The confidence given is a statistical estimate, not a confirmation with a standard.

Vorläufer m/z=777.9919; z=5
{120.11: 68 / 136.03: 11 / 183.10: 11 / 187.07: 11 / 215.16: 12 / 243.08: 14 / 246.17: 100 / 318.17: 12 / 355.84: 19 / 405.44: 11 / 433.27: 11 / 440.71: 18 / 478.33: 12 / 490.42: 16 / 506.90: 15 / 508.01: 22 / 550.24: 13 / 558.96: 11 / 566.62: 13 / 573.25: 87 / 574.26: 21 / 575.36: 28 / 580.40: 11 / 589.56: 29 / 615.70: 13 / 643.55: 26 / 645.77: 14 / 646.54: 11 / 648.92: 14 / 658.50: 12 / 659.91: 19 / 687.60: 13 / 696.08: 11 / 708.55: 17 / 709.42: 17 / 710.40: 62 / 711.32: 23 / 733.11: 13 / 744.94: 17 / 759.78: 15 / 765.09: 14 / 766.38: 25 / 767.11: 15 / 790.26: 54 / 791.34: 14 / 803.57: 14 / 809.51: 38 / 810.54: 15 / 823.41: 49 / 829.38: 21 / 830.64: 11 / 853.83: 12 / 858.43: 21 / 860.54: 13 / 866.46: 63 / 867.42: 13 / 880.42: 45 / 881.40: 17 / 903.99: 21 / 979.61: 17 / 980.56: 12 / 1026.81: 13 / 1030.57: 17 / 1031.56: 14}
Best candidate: LRYPLADGSGFIEVATTRPETMLADMAVAVHPDDAR
Certainty: firm, 99%
Modifications: none
Formula: C169H269N47O54S2
Calculated mass: 3884.9189 Da
Matched intensity: 60%
Cleavages seen: 14 of 35
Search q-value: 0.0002
Protein match: Valine--tRNA ligase (valS, A0A147J013)
Observed mass: 3884.923 Da
Residues the ladder does not order: L1-Y3, P4-L5, A6-G10, A15-A24, D25-A27, P32-D34, A35-R36
Fragment matches: y(2) (246.17), y(5) (573.25), Imm-F (120.11), y(24)(3+) (866.46), y(6) (710.40), y(22)(3+) (790.26), y(23)(3+) (823.41), y(8) (880.42), y(7) (809.51), b(11)(2+) (589.56), b(5) (643.55), y(6) 13C (711.32), y(5) 13C (574.26), y(6)(2+) (355.84), y(8)(2+) (440.71), b(10) (1030.57), y(9) (979.61), y(8) 13C (881.40), y(9)(2+) (490.42), y(7) 13C (810.54), b(10) 13C (1031.56), y(12)(2+) (648.92), y(9) 13C (980.56), b(3) (433.27), Imm-Y (136.03), y(7)(2+) or a(3) (405.44)

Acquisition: The study covers Rhizobium sp. Leaf68 and Sphingomonas sp. Leaf257. Digestion enzyme: trypsin. The measurements used Orbitrap Fusion as the mass spectrometer and HCD for fragmentation. MS2 resolution: low (0.5 m/z tolerance).